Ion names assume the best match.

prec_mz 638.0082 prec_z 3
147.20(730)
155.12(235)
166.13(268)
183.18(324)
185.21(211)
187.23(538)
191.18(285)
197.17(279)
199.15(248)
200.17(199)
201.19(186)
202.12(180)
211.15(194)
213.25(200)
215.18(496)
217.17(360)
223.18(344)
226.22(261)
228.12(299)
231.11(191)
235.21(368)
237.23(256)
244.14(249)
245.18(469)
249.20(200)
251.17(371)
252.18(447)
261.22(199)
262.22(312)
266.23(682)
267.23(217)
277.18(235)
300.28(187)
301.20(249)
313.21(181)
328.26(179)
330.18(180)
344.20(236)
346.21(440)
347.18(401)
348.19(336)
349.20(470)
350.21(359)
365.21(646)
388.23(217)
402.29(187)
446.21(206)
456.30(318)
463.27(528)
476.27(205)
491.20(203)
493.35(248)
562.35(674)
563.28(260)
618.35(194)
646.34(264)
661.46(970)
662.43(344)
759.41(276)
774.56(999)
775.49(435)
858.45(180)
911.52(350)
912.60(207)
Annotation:
147.20: y1 +K
262.22: y2 +D
349.20: y3 +S
463.27: y4 +N
562.35: y5 +V
661.46: y6 +V
911.52: y8 +HI
456.30: y8^2
228.12: b2 +LN
365.21: b3 +H
183.18: b3^2
493.35: b4 +K
244.14: y2-18
446.21: y4-17
211.15: b2-17
476.27: b4-17
774.56: y7 or y13^2
563.28: y5+i
662.43: y6+i
912.60: y8+i
Sequence: LNHKPFTYHIVVNSDK, 0.99
Formula: C88H134N24O24 | Calculated monoisotopic mass: 1911.0003 Da | Protein match: Hexamerin 70b (Hex70b, Q6J4Q1) | Residues: 493-508 | Observed mass: 1911.003 Da | Residues the ladder does not order: L1-N2, P5-Y8, H9-I10

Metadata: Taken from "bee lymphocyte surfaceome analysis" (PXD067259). Sample species: Apis mellifera. Digestion enzyme: trypsin. MS/MS on Orbitrap Exploris 240, fragmentation by HCD. Expect fragment mass errors of up to 0.5 m/z.